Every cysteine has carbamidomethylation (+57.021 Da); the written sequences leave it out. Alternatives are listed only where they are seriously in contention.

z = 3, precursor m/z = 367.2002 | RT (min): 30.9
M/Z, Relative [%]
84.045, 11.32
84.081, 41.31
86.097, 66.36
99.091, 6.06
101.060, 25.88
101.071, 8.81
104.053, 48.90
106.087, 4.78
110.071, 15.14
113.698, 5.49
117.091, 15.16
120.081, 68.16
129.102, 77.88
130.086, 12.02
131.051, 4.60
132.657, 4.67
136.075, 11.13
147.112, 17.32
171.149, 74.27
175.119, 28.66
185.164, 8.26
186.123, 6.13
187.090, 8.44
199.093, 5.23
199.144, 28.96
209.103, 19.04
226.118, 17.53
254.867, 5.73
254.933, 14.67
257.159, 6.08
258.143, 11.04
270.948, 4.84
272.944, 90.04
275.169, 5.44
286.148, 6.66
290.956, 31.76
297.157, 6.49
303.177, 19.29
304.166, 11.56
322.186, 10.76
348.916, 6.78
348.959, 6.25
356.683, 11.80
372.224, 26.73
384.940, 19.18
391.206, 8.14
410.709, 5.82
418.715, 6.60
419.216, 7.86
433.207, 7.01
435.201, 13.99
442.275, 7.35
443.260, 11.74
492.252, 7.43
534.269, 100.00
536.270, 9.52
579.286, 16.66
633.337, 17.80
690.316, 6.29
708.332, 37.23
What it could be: {"HAISTFAPQK": 0.99}
Calculated mass: 1098.5822 Da
Share of listed intensity explained: 36%
Backbone bonds with an ion: 6 of 9
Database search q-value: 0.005
Protein: RNA-binding protein Hfq (hfq, A0ABM5LWJ5)
Residues: 57-66
Residues the ladder does not order: H1-A2, S4-F6
Annotated peaks: 84.05 imm. Q-NH3, 84.08 imm. K-NH3, 86.10 imm. L/I, 101.07 imm. Q, 110.07 imm. H, 120.08 imm. F, 129.10 y(1)-H2O, 130.09 y(1)-NH3, 147.11 y(1), 209.10 b(2), 257.16 y(2)-H2O, 258.14 y(2)-NH3, 275.17 y(2), 297.16 int. APQ, 322.19 b(3), 372.22 y(3), 391.21 b(4)-H2O, 443.26 y(4), 492.25 b(5)-H2O

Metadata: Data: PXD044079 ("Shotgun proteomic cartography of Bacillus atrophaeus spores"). Organism: Bacillus atrophaeus ATCC 9372. Recorded for this sample: strain: ATCC 9372; material: spores; extract: SDS-PAGE single band, trypsin digest. Digested with trypsin. Instrument = Q Exactive HF.